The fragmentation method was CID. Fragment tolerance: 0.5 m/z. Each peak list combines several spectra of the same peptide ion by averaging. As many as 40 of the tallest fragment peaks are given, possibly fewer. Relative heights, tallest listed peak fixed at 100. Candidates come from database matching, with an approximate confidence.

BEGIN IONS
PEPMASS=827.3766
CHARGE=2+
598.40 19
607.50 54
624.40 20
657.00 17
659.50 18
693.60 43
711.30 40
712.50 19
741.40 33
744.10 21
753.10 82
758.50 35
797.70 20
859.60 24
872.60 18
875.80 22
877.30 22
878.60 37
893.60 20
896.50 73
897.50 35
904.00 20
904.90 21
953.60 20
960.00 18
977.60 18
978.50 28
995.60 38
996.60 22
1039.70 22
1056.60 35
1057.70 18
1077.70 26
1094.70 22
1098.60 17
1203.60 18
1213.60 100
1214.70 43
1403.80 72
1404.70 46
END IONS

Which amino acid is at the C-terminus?
M, methionine.

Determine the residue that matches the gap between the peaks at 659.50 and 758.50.
Gap of 99.00 observed, consistent with residue mass 99.07 for valine (V).

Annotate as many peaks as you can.
- y5, 598.40
- y6, 711.30
- y8, 896.50
- y9, 995.60
- y10, 1094.70
- b6, 659.50
- b7, 758.50
- b8, 872.60
- b10, 1056.60
- b11, 1203.60
- b13, 1403.80
- y9-H2O, 977.60
- y9-NH3, 978.50
- y10-NH3, 1077.70
- b7-NH3, 741.40
- y8 M+1, 897.50
- y9 M+1, 996.60
- b10 M+1, 1057.70
- b13 M+1, 1404.70

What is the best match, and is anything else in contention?
* ENNSDVVNAIM[Oxidation]SLTM, near certain